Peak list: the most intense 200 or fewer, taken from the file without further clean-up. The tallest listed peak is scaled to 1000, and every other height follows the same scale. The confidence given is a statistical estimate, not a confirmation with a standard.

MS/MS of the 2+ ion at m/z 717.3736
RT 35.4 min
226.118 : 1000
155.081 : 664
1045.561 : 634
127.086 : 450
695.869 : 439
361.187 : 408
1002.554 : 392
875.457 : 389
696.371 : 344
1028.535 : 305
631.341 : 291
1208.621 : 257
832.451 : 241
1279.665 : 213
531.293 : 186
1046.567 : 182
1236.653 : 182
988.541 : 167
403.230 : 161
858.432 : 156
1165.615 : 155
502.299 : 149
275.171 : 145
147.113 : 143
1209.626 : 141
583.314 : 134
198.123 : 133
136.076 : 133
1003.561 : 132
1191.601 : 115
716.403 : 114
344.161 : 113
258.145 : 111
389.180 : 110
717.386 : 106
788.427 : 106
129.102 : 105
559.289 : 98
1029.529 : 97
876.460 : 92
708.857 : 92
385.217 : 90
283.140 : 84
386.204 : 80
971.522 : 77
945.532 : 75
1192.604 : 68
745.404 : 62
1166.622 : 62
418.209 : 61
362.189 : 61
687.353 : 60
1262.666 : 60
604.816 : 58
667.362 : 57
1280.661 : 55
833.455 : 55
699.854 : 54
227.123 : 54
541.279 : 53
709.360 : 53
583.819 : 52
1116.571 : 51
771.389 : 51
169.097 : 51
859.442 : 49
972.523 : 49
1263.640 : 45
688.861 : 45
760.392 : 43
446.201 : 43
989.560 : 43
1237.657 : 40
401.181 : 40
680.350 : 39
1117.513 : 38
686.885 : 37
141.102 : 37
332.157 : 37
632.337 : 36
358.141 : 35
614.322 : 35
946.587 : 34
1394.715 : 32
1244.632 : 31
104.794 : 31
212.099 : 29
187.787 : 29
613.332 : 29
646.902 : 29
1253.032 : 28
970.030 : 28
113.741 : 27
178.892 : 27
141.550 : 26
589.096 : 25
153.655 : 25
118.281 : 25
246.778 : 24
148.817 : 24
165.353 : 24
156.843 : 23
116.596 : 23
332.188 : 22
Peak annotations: y1 (147.11), y2 (275.17), y3 (403.23), y4 (502.30), y5 (631.34), y6 (788.43), y7 (875.46), y8 (988.54), y9 (1045.56), y10 (1208.62), y10++ (604.82), y11 (1279.67), y12++ (688.86), b2 (155.08), b3 (226.12), b4 (389.18), b5 (446.20), b6 (559.29), y1-H2O (129.10), y2-NH3 (258.15), y3-H2O (385.22), y3-NH3 (386.20), y5-H2O (613.33), y7-NH3 (858.43), y8-NH3 (971.52), y9-NH3 (1028.54), y10-NH3 (1191.60), y12-NH3++ (680.35), b6-H2O (541.28), a2 (127.09), a3 (198.12), a4 (361.19), a5 (418.21), a6 (531.29), p-NH3++ (708.86), internal PA-CO (141.10), internal PA (169.10), imm. Y (136.08), b3 isotope (227.12), a4 isotope (362.19), p-NH3++ isotope (709.36), y7-NH3 isotope (859.44), y7 isotope (876.46), y8-NH3 isotope (972.52), y9 isotope (1046.57), y10-NH3 isotope (1192.60), y10 isotope (1209.63), y11 isotope (1280.66)
Peptide call: GPAYGLSR(+0.98)EVQQK (0.99)
Molecular formula: C62H100N18O21
Theoretical neutral mass: 1432.7310 Da
Error: +1.1 ppm
Bond coverage: 12 of 12
Source protein: Transgelin-2 (TAGLN2, P37802)
Residues whose order the peaks leave open: none

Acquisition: Sample species: Homo sapiens. Cleavage enzyme: trypsin. Note that fragmentation was by HCD.